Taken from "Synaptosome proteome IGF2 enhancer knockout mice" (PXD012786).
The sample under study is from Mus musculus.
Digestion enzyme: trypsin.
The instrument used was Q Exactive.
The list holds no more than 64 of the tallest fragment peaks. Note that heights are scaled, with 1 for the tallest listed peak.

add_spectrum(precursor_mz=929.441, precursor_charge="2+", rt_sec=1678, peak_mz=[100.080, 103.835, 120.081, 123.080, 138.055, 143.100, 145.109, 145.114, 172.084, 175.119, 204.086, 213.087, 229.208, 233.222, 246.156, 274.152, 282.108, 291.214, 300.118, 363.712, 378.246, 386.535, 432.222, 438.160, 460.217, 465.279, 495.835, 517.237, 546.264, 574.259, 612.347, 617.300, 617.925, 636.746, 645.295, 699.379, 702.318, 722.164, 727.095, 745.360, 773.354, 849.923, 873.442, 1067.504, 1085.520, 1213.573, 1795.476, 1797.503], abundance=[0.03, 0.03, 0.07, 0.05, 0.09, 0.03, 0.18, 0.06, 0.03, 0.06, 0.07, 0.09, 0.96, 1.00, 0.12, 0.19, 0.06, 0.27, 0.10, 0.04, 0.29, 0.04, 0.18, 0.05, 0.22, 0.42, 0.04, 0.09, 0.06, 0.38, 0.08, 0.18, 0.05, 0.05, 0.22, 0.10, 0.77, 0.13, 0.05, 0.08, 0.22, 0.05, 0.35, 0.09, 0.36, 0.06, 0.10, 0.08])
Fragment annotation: 291.214 y1; 378.246 y2; 465.279 y3; 612.347 y4; 699.379 y5; 873.442 y7; 1085.520 y9; 1213.573 y11; 274.152 b1; 460.217 b3; 517.237 b4; 574.259 b5; 645.295 b6; 702.318 b7; 773.354 b8; 1067.504 y9-H2O; 246.156 a1; 432.222 a3; 546.264 a5; 617.300 a6; 745.360 a8; 213.087 int(PD); 282.108 int(PDS-H2O); 300.118 int(PDS); 120.081 immonium F; 145.109 tag ion
Suggested sequence: [+144.1021]-EGEGGAGAPDSSSFSSK[+144.1021]
ID confidence: high, 99%
Next best: none
Monoisotopic mass: 1856.8632 Da
Share of listed intensity explained: 63%
Protein's organism: Mus musculus
Neutral mass: 1856.867 Da